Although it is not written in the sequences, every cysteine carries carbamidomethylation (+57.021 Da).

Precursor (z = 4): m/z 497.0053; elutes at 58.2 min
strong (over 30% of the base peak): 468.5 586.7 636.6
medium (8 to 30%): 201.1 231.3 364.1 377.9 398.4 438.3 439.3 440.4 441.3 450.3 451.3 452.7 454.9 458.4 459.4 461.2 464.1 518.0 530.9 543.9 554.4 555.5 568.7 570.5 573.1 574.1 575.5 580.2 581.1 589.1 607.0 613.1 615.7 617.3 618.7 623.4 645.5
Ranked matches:
1. DIKHENEKILEWKSTD, probability 90%
Modified residues: none | Chemical formula: C87H137N23O30 | Error: +1.0 ppm | Intensity explained: 20% | Bonds covered: 5 of 15 | Protein match: Endoplasmic reticulum transmembrane helix translocase (cta4, O14072) | Residues: 733-748 | Taxon: Schizosaccharomyces pombe | Neutral mass: 1983.992 Da
Peak annotations: y4 = 450.3, y5 +W = 636.6, y14+++ = 586.7, b5 = 623.4, b9++ = 554.4, a2 = 201.1

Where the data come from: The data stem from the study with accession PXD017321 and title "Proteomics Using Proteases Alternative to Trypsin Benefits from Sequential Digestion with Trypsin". The sample derives from Schizosaccharomyces pombe OY26. Conditions of this sample: strain: oy26; material: whole cell lysate; extract: in-gel digest with AspN. The protease here was Asp-N. Fragmentation: CID; instrument: LTQ Orbitrap Elite. Expect fragment mass errors of up to 0.5 m/z.